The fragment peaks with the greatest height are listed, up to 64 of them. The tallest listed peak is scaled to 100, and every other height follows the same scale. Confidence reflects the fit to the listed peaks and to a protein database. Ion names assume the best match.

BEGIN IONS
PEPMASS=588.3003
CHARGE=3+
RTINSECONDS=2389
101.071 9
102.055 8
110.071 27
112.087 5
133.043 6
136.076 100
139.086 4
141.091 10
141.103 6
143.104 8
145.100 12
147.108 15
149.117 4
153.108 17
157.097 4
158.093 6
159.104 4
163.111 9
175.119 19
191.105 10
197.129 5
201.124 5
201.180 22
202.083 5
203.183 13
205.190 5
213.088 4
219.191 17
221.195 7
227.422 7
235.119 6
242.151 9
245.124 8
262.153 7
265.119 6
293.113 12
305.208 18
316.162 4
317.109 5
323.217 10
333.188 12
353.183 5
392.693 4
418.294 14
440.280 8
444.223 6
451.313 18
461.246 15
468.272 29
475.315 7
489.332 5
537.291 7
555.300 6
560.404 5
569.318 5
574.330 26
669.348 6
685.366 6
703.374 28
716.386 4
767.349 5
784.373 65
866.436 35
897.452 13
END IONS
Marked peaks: 136.08 = immonium Y, 784.37 = b4, 866.44 = y7, 468.27 = b1, 703.37 = y6, 574.33 = y5, 175.12 = y1, 461.25 = y4, 897.45 = b5, 293.11 = int. YE, 333.19 = y3, 101.07 = immonium Q, 242.15 = int. LQ, 102.06 = immonium E, 245.12 = y2-NH3, 440.28 = a1, 537.29 = b2-H2O, 262.15 = y2, 265.12 = int. YE-CO, 669.35 = b3, 555.30 = b2, 685.37 = y6-H2O, 444.22 = y4-NH3, 158.09 = y1-NH3, 767.35 = b4-NH3, 112.09 = immonium R-NH3, 317.11 = int. SND, 202.08 = int. SN, 316.16 = y3-NH3
Likeliest peptide: [iTRAQ8plex]-YSNDLYELQASR
Probability: 99%
Not ruled out: none found
Formula: C70[13C]7H119N20[15N]O26 | Calculated monoisotopic mass: 1761.8840 Da | Share of listed intensity explained: 59% | Bonds covered: 11 of 11 | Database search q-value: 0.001 | Protein match: Host cell factor C1 (HCFC1, A0A452DLE3) | Protein positions: 94-105

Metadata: Taxon: Capra hircus. Sample details: strain: Anhui white goat; material: ovary; itraq mix: prepubertal and pubertal ovaries. Enzyme used for proteolysis: trypsin. Mass spectrometer: Q Exactive HF.